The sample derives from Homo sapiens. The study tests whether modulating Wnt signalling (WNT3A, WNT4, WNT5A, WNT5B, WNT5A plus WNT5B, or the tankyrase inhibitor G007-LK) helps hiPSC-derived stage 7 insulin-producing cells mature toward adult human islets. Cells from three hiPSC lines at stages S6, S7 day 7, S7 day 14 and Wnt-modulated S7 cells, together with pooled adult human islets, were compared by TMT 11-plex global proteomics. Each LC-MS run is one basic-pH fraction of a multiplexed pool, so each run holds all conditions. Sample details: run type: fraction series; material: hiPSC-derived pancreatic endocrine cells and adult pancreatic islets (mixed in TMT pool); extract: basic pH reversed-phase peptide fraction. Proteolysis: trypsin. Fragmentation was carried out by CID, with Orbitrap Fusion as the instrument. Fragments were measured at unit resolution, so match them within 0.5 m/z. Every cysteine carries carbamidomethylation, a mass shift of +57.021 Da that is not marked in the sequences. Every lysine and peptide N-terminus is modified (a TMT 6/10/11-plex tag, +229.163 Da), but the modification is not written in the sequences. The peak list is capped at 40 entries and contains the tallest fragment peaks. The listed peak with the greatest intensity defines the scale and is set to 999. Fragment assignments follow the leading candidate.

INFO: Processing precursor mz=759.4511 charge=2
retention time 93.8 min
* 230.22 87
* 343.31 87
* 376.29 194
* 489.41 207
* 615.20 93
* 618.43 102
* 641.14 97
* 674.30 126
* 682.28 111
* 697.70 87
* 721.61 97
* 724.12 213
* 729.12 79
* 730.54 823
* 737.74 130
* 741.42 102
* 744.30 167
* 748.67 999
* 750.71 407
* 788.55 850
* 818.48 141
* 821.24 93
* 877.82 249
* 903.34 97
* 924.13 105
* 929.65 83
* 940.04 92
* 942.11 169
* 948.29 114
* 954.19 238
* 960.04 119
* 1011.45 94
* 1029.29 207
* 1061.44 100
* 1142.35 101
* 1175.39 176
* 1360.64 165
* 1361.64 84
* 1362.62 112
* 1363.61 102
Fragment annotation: {"750.71": "precursor-H2O++", "489.41": "y2+", "1029.29": "b7+", "376.29": "y1+", "1175.39": "y8+", "948.29": "y6+", "618.43": "y3+", "1142.35": "b8+", "1061.44": "y7+", "1011.45": "b7-H2O+", "343.31": "b1+"}
Best hit: LNLSQDEIK
Est. probability: 98%
PTMs: only the fixed ones; Share of listed intensity explained: 23%; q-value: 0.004; From protein: DNA replication ATP-dependent helicase/nuclease DNA2 (DNA2, P51530); Protein positions: 199-207; Order not fixed by the main ion series: S4-D6